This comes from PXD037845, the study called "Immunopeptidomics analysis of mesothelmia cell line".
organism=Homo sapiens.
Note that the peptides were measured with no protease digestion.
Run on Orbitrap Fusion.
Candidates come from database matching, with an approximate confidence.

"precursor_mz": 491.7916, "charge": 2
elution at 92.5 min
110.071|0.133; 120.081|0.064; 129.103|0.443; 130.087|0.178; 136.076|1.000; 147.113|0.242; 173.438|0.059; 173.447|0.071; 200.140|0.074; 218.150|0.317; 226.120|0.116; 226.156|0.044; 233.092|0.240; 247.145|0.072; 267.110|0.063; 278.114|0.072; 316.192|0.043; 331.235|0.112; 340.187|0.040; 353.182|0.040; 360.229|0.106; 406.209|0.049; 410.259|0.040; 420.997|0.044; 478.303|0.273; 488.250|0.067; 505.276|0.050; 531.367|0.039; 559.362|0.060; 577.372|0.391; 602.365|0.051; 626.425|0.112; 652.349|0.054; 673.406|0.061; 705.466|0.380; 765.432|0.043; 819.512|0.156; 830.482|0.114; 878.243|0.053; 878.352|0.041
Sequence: YNKVFLAK
Conf.: 99%
Monoisotopic mass: 981.5648 Da
Protein: 26S proteasome non-ATPase regulatory subunit 8 (PSMD8, P48556)
Measured neutral mass: 981.569 Da
Order taken from the database: none
Peak identities: {"136.08": "imm Y", "129.10": "y1-H2O", "577.37": "y5", "705.47": "y6", "218.15": "y2", "478.30": "y4", "147.11": "y1", "130.09": "y1-NH3", "819.51": "y7", "331.24": "y3", "360.23": "int. VFL", "200.14": "y2-H2O", "247.15": "int. VF", "278.11": "b2", "488.25": "b4-NH3", "120.08": "imm F", "652.35": "b5", "505.28": "b4", "406.21": "b3", "765.43": "b6", "410.26": "y7^2"}